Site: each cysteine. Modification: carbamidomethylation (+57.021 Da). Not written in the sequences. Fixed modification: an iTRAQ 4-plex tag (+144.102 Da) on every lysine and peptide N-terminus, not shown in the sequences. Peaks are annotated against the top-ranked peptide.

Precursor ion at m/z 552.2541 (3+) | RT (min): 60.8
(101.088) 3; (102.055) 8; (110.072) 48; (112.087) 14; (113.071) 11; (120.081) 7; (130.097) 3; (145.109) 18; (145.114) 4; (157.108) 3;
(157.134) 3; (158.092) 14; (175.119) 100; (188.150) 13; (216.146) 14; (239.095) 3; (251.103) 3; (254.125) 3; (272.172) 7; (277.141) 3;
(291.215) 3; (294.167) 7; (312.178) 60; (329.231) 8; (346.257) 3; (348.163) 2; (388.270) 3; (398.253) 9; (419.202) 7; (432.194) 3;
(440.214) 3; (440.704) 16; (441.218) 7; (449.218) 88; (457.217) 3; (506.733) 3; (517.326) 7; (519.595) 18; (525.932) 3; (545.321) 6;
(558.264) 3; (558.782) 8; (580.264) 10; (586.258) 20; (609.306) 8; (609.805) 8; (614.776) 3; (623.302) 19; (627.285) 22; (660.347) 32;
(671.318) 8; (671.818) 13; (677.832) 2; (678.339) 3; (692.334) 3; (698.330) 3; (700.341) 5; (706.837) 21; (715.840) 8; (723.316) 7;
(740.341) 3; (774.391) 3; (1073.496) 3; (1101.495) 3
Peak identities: 102.055 is imm. E; 110.072 is imm. H; 112.087 is imm. R-NH3; 120.081 is imm. F; 145.109 is intact tag; 157.108 is y1-H2O; 158.092 is y1-NH3; 175.119 is y1; 188.150 is a1; 216.146 is b1; 294.167 is y2-H2O; 312.178 is y2; 329.231 is b2; 398.253 is b3-H3PO4; 440.214 is y7-H2O++; 440.704 is y7-NH3++; 441.218 is y3; 449.218 is y7++; 457.217 is int(NRGE); 506.733 is y8++; 519.595 is parent-H3PO4+++; 545.321 is b4-H3PO4; 558.782 is b9-H3PO4++; 580.264 is y9++; 614.776 is y10-H3PO4++; 623.302 is b10-H3PO4++; 627.285 is y5; 660.347 is b5-H3PO4; 671.318 is y11-H3PO4++; 774.391 is b6-H3PO4
Best match: ALS(+79.97)FDNRGEEHR, near certain, 99%
Modifications: phosphorylation on S3 | Calculated monoisotopic mass: 1653.7382 Da | Intensity explained: 75% | Cleavages seen: 9 of 11 | Species: Mus musculus | Neutral mass: 1653.740 Da | Order not shown by the fragments: N6-R7, G8-E9

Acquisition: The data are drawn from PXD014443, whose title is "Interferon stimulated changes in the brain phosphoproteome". The origin of the sample is Mus musculus. Peptides were produced with trypsin as the protease. Acquired on Q Exactive.